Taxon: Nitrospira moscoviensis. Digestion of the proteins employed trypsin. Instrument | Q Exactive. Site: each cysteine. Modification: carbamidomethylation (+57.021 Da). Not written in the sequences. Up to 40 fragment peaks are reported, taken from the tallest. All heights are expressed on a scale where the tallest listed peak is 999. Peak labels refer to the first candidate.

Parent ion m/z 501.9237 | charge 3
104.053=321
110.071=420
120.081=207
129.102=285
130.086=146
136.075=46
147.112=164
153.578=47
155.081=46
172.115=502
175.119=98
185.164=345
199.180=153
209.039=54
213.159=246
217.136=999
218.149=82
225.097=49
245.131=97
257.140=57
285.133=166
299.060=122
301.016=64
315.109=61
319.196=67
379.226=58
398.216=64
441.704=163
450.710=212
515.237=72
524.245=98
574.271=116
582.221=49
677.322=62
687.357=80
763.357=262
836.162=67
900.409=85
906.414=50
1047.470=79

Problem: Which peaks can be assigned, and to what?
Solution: 147.112 [y1]; 218.149 [y2]; 319.196 [y3]; 763.357 [y7]; 900.409 [y8]; 450.710 [y8++]; 1047.470 [y9]; 524.245 [y9++]; 245.131 [b2]; 129.102 [y1-H2O]; 130.086 [y1-NH3]; 441.704 [y8-H2O++]; 515.237 [y9-H2O++]; 217.136 [a2]; 185.164 [internal-IV-CO]; 213.159 [internal-IV]; 225.097 [internal-HS]; 257.140 [internal-FH-CO]; 285.133 [internal-FH]; 398.216 [internal-LFH]; 104.053 [imm M]; 110.071 [imm H]; 120.081 [imm F]

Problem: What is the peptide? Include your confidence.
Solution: MIVLFHSNNETAK - firm